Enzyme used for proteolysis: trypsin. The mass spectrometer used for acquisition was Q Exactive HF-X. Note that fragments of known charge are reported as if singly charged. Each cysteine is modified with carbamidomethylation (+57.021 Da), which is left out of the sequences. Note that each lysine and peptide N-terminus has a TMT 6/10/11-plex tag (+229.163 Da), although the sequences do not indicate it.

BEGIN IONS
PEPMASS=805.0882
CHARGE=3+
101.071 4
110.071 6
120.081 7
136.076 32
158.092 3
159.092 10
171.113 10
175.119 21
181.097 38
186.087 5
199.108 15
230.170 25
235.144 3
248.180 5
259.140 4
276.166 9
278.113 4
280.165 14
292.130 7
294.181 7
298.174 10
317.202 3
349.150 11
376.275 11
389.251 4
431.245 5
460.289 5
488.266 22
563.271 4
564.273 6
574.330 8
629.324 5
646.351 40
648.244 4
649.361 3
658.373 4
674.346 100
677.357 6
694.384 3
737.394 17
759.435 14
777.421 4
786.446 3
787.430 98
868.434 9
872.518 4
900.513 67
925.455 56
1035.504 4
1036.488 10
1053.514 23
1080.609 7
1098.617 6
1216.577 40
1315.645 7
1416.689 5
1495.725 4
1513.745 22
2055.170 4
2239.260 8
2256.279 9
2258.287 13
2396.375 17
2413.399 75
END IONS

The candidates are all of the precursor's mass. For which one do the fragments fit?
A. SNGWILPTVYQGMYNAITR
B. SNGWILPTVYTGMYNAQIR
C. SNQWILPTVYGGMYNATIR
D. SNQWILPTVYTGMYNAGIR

A. How many b and y ions match? 20 for A, 13 for B, 9 for C and 3 for D.

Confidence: confident, 99%
Identified fragments: 175.12 y1+ +R | 276.17 y2+ +T | 389.25 y3+ +I | 460.29 y4+ +A | 574.33 y5+ +N | 737.39 y6+ +Y | 868.43 y7+ +M | 925.46 y8+ +G | 1053.51 y9+ +Q | 1216.58 y10+ +Y | 1315.65 y11+ +V | 1416.69 y12+ +T | 1513.75 y13+ +P | 317.20 b1+ +S | 431.25 b2+ +N | 488.27 b3+ +G | 674.35 b4+ +W | 787.43 b5+ +I | 900.51 b6+ +L | 1098.62 b8+ +PT | 158.09 y1-NH3+ | 259.14 y2-NH3+ | 1035.50 y9-H2O+ | 1036.49 y9-NH3+ | 1495.73 y13-H2O+ | 1080.61 b8-H2O+ | 646.35 a4+ | 759.44 a5+ | 872.52 a6+ | 171.11 internal PT-CO | 181.10 internal PT-H2O | 186.09 internal QG | 199.11 internal PT | 278.11 internal YN | 280.17 internal PTV-H2O | 292.13 internal YQ | 298.17 internal PTV | 349.15 internal YQG | 101.07 Q immonium | 136.08 Y immonium | 159.09 W immonium | 230.17 whole tag